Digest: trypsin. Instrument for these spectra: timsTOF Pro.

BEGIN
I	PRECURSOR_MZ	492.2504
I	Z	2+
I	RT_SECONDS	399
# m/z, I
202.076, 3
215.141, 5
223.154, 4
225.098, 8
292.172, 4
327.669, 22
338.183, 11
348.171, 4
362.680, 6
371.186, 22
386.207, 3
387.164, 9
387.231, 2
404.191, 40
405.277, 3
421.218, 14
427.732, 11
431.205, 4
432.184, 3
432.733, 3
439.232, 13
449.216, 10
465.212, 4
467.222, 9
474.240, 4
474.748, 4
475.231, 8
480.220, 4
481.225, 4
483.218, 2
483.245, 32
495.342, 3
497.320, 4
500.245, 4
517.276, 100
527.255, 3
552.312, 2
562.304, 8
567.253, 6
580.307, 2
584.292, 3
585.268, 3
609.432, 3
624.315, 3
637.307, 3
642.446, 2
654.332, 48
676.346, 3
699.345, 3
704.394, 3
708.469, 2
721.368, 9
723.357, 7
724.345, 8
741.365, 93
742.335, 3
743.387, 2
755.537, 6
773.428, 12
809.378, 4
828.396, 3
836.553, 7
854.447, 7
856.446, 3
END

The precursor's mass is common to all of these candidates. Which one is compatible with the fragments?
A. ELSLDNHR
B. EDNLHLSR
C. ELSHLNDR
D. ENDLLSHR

It is C, ELSHLNDR.

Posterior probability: 0.99
Identified fragments: 215.14 a2 | 225.10 int(SH) | 327.67 y5^2 | 338.18 int(LSH) | 371.19 y6^2 | 387.16 y3-NH3 | 404.19 y3 | 427.73 y7^2 | 439.23 a4 | 449.22 b4-H2O | 467.22 b4 | 480.22 int(HLND) | 483.25 parent-H2O^2 | 500.25 y4-NH3 | 517.28 y4 | 552.31 a5 | 562.30 b5-H2O | 580.31 b5 | 637.31 y5-NH3 | 654.33 y5 | 676.35 b6-H2O | 723.36 y6-H2O | 724.35 y6-NH3 | 741.37 y6 | 809.38 b7 | 854.45 y7